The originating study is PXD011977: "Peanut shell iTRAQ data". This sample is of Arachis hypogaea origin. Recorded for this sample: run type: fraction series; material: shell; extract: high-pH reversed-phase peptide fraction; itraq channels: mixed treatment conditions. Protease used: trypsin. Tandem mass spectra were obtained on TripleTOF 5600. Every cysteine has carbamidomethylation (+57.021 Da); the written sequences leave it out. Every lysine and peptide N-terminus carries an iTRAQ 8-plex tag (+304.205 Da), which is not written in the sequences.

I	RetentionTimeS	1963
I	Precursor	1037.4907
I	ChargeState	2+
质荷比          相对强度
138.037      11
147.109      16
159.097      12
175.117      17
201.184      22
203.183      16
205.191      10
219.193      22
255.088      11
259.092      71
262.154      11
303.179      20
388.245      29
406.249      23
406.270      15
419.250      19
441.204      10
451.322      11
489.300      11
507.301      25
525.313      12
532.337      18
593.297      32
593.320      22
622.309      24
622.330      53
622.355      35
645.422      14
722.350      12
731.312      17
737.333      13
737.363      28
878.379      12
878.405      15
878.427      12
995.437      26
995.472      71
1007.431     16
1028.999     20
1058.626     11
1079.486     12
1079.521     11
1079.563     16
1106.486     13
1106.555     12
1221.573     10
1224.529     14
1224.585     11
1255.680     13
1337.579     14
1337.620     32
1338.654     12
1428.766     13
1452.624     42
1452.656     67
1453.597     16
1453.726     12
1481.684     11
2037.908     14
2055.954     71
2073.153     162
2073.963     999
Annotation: 175.117 = y1 +R; 262.154 = y2 +S; 593.297 = y5 +SMI; 722.350 = y6 +E; 995.472 = y8 +SW; 1224.529 = y10 +ND; 1337.620 = y11 +I; 1452.656 = y12 +D; 507.301 = b2 +TT; 622.330 = b3 +N[Deamidated]; 737.363 = b4 +D; 1079.521 = b7 +IND; 1481.684 = b10 +SWE; 489.300 = b2-H2O; 2073.963 = p
Proposed sequence: TTN[Deamidated]DINDSWESMISR
Match confidence: secure
Modifications: deamidation on N3
Intensity explained: 58%
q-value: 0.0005
Source protein: Alpha-galactosidase (Ahy_A04g018690, A0A445DEB0)
Precursor neutral mass: 2072.967 Da
Order not shown by the fragments: T1-T2, N6-D7, S8-W9, S11-I13